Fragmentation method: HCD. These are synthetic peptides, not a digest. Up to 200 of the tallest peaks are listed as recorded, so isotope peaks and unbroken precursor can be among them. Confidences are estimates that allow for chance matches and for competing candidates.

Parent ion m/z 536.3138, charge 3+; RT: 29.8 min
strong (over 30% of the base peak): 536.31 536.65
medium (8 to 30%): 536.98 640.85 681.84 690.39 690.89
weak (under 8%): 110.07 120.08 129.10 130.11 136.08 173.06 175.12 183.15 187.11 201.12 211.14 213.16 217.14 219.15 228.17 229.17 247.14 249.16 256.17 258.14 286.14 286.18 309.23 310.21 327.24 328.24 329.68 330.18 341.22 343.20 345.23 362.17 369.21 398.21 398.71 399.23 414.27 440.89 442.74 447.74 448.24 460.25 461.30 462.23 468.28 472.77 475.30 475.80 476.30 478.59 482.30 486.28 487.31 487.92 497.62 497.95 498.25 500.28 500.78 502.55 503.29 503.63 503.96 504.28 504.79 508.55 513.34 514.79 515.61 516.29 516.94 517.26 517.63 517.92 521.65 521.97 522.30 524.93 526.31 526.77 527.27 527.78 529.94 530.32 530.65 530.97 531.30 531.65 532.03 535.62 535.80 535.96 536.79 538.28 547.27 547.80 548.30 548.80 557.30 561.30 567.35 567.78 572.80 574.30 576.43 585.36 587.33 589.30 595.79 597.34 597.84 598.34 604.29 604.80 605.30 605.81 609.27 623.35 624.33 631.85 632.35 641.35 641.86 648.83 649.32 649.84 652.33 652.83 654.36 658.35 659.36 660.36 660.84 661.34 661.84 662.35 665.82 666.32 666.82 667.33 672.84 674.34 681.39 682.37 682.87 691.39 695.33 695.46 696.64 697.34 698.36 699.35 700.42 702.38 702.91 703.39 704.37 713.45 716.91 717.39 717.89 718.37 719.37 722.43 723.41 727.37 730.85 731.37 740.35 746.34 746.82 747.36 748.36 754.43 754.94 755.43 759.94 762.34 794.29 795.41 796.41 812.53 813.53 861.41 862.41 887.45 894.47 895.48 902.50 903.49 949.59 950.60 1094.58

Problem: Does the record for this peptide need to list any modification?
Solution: No, none to report.

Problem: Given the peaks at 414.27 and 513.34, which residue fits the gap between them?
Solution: For a gap of 99.07, the match is valine (V), with residue mass 99.07.

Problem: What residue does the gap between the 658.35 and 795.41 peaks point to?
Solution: Between the peaks lies a gap of 137.06, matching histidine (H), for which the residue mass is 137.06.

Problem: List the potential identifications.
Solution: VKVSVSLVHPSEGIR
Probability: 0.99

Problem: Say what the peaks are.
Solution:
- 110.07: H immonium
- 175.12: y1+
- 187.11: int(VS)
- 201.12: int(SL)
- 211.14: b2-NH3+
- 213.16: int(LV)
- 228.17: b2+
- 229.17: b2+ M+1
- 286.18: int(VSV)
- 309.23: b3-H2O+
- 310.21: b3-NH3+
- 327.24: b3+
- 328.24: b3+ M+1
- 329.68: y6++
- 330.18: y6++ M+1
- 345.23: y3+
- 398.21: y7++
- 398.71: y7++ M+1
- 414.27: b4+
- 447.74: y8++
- 448.24: y8++ M+1
- 475.30: b9++
- 475.80: b9++ M+1
- 476.30: b9++ M+2
- 503.29: y14+++
- 503.63: y14+++ M+1
- 503.96: y14+++ M+2
- 504.28: y9++
- 504.79: y9++ M+1
- 513.34: b5+
- 536.31: prec+++
- 536.65: prec+++ M+1
- 536.98: prec+++ M+2
- 547.80: y10++
- 548.30: y10++ M+1
- 548.80: y10++ M+2
- 561.30: y5+
- 597.34: y11++
- 597.84: y11++ M+1
- 598.34: y11++ M+2
- 623.35: b12-NH3++
- 631.85: b12++
- 640.85: y12++
- 641.35: y12++ M+1
- 641.86: y12++ M+2
- 658.35: y6+
- 659.36: y6+ M+1
- 660.36: y6+ M+2
- 690.39: y13++
- 690.89: y13++ M+1
- 691.39: y13++ M+2
- 716.91: b14++
- 754.43: y14++
- 754.94: y14++ M+1
- 755.43: y14++ M+2
- 795.41: y7+
- 796.41: y7+ M+1
- 812.53: b8+
- 813.53: b8+ M+1
- 894.47: y8+
- 895.48: y8+ M+1
- 949.59: b9+
- 950.60: b9+ M+1